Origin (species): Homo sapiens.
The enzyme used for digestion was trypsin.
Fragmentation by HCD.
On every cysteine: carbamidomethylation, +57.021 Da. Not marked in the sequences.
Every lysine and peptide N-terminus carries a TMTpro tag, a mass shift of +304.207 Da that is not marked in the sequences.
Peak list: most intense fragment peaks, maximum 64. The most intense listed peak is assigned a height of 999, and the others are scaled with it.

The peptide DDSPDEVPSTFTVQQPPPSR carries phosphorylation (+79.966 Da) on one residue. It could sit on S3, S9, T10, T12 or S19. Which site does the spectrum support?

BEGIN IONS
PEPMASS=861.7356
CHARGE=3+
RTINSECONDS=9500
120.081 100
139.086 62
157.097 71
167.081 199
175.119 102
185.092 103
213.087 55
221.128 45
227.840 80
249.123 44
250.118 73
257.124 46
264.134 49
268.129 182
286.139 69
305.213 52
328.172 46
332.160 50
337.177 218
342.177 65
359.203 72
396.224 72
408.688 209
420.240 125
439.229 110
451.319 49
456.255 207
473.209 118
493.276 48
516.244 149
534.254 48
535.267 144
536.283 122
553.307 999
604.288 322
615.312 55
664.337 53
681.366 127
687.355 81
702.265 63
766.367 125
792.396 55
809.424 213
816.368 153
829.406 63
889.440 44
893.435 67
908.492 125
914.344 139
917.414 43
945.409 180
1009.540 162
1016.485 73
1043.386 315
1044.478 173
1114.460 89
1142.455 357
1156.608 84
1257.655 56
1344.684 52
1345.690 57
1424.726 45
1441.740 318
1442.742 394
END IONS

The modification resides on S3; written in full, DDS(ph)PDEVPSTFTVQQPPPSR. Localization to S3 is in line with b6 at 1043.386, b7 at 1142.455 and y13 at 1441.740; localization to S9 is not. Compatible with b6 at 1043.386, b7 at 1142.455 and y13 at 1441.740: S3. Not compatible: T10. Compatible with b6 at 1043.386, b7 at 1142.455 and y13 at 1441.740: S3. Not compatible: T12.

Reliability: 99%
Fragment assignments:
120.08	imm F
157.10	internal PS-CO
167.08	internal PS-H2O
175.12	y1
185.09	internal PS
213.09	internal PD
221.13	internal TF-CO
249.12	internal TF
257.12	internal QQ
268.13	internal PST-H2O
286.14	internal PST
305.21	tag ion
342.18	y3-NH3
359.20	y3
420.24	b1
439.23	y4-NH3
456.26	y4
534.25	internal PSTFT
535.27	b2
536.28	y5-NH3
553.31	y5
604.29	b3-H3PO4
664.34	y6-NH3
681.37	y6
702.27	b3
792.40	y7-NH3
809.42	y7
816.37	b5-H3PO4
908.49	y8
914.34	b5
945.41	b6-H3PO4
1009.54	y9
1043.39	b6
1044.48	b7-H3PO4
1114.46	a7
1142.46	b7
1156.61	y10
1257.66	y11
1344.68	y12
1345.69	y12 iso1
1441.74	y13
1442.74	y13 iso1